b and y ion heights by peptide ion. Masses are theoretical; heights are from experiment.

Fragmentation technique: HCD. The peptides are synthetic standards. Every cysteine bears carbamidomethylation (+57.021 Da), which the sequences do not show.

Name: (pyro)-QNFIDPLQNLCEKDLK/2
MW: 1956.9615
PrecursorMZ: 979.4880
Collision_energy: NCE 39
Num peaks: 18
147.113 40 y1
226.082 24 b2
260.197 51 y2
373.151 100 b3
375.224 20 y3
486.235 23 b4
503.319 28 y4
601.262 11 b5
632.361 17 y5
679.361 8 y11(2+)
698.314 5 b6
792.392 38 y6
905.476 23 y7
1019.519 27 y8
1147.578 16 y9
1260.662 10 y10
1357.714 29 y11
1472.741 7 y12

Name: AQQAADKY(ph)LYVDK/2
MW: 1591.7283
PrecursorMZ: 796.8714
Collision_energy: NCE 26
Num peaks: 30
147.113 39 y1
200.103 42 b2
262.140 100 y2
328.162 31 b3
361.208 39 y3
399.199 24 b4
470.236 12 b5
478.697 4 b8(2+)
524.271 28 y4
535.239 8 b9(2+)
585.263 18 b6
616.771 14 b10(2+)
633.294 14 y10(2+)
637.356 7 y5
666.305 7 b11(2+)
697.324 36 y11(2+)
713.358 5 b7
723.819 3 b12(2+)
761.353 2 y12(2+)
880.385 12 y6
956.387 16 b8
1008.480 26 y7
1069.471 41 b9
1123.507 31 y8
1194.544 43 y9
1232.535 39 b10
1265.581 40 y10
1331.603 56 b11
1393.640 6 y11
1446.630 37 b12

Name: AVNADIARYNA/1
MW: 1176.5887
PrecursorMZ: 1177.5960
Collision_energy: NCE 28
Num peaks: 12
471.220 10 b5
523.262 5 y4
584.304 6 b6
594.299 6 y5
655.341 3 b7
707.383 100 y6
811.442 12 b8
822.410 4 y7
893.448 4 y8
974.505 5 b9
1088.548 10 b10
1106.559 33 y10

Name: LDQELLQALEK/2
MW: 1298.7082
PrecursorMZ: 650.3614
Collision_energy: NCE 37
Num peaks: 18
147.113 42 y1
229.118 44 b2
276.155 47 y2
351.213 2 y6(2+)
357.177 32 b3
389.239 48 y3
407.755 2 y7(2+)
460.277 91 y4
486.219 37 b4
588.335 65 y5
599.304 15 b5
701.419 100 y6
712.388 11 b6
814.503 72 y7
911.483 3 b8
943.546 45 y8
1071.604 10 y9
1186.631 18 y10

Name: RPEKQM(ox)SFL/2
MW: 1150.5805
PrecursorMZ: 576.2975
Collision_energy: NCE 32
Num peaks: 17
132.102 14 y1
254.161 57 b2
279.170 63 y2
320.182 3 b5(2+)
366.202 8 y3
383.204 71 b3
393.700 33 b6(2+)
437.216 62 b7(2+)
510.750 100 b8(2+)
511.299 48 b4
513.238 5 y4
639.357 86 b5
769.391 9 y6
786.393 55 b6
873.425 30 b7
995.487 11 y8
1020.493 8 b8

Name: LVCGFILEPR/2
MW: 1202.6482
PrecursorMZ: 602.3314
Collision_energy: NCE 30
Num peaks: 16
175.119 1 y1
213.160 20 b2
272.172 36 y2
373.190 10 b3
401.214 14 y3
430.212 2 b4
496.255 29 y8(2+)
514.298 33 y4
545.789 4 y9(2+)
577.280 4 b5
627.382 33 y5
690.364 3 b6
774.451 17 y6
831.472 52 y7
991.503 100 y8
1090.571 4 y9

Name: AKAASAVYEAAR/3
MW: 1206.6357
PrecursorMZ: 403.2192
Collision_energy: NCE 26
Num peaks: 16
175.119 11 y1
200.139 3 b2
246.156 10 y2
250.645 2 b6(2+)
271.176 2 b3
305.153 25 y5(2+)
317.193 61 y3
342.214 3 b4
354.687 1 y6(2+)
429.246 8 b5
446.236 80 y4
500.283 55 b6
599.351 39 b7
609.299 100 y5
708.367 4 y6
762.414 4 b8

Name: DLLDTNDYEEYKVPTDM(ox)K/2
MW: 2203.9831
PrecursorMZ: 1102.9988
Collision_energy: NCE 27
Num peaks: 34
147.113 3 y1
229.118 21 b2
294.148 34 y2
342.202 6 b3
409.175 5 y3
457.229 6 b4
510.223 3 y4
558.277 5 b5
607.276 100 y5
672.320 1 b6
706.344 18 y6
787.347 7 b7
824.364 3 y13(2+)
834.439 10 y7
874.888 14 y14(2+)
932.401 12 y15(2+)
950.410 4 b8
988.943 9 y16(2+)
997.502 9 y8
1045.485 5 y17(2+)
1079.453 4 b9
1126.545 8 y9
1208.495 5 b10
1255.588 6 y10
1371.559 4 b11
1418.651 7 y11
1499.654 2 b12
1533.678 3 y12
1598.722 30 b13
1647.721 3 y13
1748.768 2 y14
1796.823 1 b15
1863.795 3 y15
1911.849 6 b16

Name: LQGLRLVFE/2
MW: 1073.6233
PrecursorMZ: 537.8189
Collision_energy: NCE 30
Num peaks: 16
148.060 19 y1
242.150 25 b2
295.129 41 y2
299.171 6 b3
341.224 3 b6(2+)
390.758 4 b7(2+)
464.292 1 b8(2+)
481.277 3 y8(2+)
568.357 4 b5
663.382 4 y5
681.441 7 b6
776.466 4 y6
780.509 39 b7
833.488 100 y7
927.577 11 b8
961.547 11 y8

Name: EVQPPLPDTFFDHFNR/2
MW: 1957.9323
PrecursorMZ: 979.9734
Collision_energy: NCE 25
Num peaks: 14
229.118 1 b2
357.177 5 b3
436.230 2 y3
573.289 7 y4
648.294 2 y10(2+)
664.366 3 b6
688.316 1 y5
753.362 1 y12(2+)
801.889 100 y13(2+)
865.918 2 y14(2+)
1083.501 3 y8
1295.580 14 y10
1505.717 5 y12
1602.770 10 y13